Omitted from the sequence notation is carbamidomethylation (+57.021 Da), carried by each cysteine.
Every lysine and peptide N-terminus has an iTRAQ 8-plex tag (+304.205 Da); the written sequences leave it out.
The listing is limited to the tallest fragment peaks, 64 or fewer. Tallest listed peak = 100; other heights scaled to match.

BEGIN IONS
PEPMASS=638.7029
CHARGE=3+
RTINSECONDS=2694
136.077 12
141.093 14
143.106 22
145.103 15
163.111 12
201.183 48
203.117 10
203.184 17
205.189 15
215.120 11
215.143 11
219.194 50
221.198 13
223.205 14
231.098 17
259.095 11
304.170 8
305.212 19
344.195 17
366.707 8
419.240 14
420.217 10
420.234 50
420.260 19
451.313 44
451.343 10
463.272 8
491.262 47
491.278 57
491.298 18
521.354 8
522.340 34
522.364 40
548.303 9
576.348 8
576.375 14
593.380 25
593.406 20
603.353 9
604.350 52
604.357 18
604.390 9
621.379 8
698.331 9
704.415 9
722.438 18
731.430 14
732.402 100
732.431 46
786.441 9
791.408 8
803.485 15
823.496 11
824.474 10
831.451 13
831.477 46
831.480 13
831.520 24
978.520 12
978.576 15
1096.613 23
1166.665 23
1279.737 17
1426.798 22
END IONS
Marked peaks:
y1 +K	451.31
y2 +A	522.36
y4 +EA	722.44
y5 +T	823.50
b1 +D	420.23
b2 +A	491.28
b3 +I	604.36
b4 +Q	732.43
b5 +V	831.48
y4-H2O	704.42
a3	576.38
tag ion	305.21
Candidate: DAIQVFLTEAAK [firm]
Elemental formula: C73[13C]14H144N20[15N]2O25 | Theoretical neutral mass: 1913.1083 Da | Precursor mass error: -11.2 ppm | Bond coverage: 9 of 11 | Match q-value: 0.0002 | Measured neutral mass: 1913.087 Da | Order taken from the database: F6-L7, E9-A10

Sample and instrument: Sample from Arachis hypogaea. Peptides were produced with trypsin as the protease. Instrument for these spectra: TripleTOF 5600.